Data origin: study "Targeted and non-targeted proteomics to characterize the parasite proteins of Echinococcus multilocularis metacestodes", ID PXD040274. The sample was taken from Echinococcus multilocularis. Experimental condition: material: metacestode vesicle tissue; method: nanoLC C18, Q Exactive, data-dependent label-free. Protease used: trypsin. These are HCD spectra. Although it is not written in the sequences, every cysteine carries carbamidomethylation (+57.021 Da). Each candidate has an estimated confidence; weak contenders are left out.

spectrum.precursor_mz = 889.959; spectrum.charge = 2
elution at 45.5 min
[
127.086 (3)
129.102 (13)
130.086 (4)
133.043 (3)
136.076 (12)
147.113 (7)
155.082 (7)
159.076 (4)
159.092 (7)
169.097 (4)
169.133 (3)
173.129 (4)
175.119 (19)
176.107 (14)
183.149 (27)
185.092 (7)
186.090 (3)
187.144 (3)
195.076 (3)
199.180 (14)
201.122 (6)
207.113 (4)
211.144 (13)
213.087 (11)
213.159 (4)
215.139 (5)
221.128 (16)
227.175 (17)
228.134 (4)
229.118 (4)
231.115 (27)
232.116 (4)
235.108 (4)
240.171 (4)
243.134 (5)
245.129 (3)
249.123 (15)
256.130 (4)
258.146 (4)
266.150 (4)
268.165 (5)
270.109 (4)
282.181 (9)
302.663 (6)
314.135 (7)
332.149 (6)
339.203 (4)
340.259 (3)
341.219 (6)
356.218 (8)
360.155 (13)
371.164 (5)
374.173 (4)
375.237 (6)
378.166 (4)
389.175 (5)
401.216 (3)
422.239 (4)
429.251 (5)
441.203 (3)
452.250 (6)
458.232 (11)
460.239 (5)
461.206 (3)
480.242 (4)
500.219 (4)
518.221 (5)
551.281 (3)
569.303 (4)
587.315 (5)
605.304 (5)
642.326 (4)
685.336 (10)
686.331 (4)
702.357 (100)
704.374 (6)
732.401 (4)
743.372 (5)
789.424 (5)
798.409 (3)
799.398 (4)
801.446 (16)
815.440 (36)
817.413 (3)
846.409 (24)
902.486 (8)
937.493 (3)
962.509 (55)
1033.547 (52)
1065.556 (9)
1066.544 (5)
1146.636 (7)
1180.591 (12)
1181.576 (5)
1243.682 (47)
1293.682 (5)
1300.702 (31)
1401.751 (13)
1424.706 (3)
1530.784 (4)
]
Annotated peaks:
GP-CO internal	127.086
GP internal	155.082
TG internal	159.076
y1+	175.119
PI-CO internal	183.149
PI internal	211.144
a2+	221.128
b2-H2O+	231.115
PF internal	245.129
b2+	249.123
TGP internal	256.130
GPI internal	268.165
PIA internal	282.181
GPIA internal	339.203
b3-H2O+	360.155
b3+	378.166
y3+	401.216
PIAF internal	429.251
y4+	458.232
b4-H2O+	461.206
b5-H2O+	518.221
y5+	605.304
y6-NH3+	685.336
y6+	702.357
y7-NH3+	798.409
b8-H2O+	799.398
y7+	815.440
b8+	817.413
y8+	962.509
y9+	1033.547
y10+	1146.636
y11+	1243.682
y12+	1300.702
y13+	1401.751
y14+	1530.784
Rank 1: FTETGPIAFLPFGPER (prob. 99%)
Explained intensity: 59%
Cleavages seen: 13 of 15
Organism: Echinococcus multilocularis
Precursor neutral mass: 1777.903 Da
Residues whose order the peaks leave open: F1-T2, P14-E15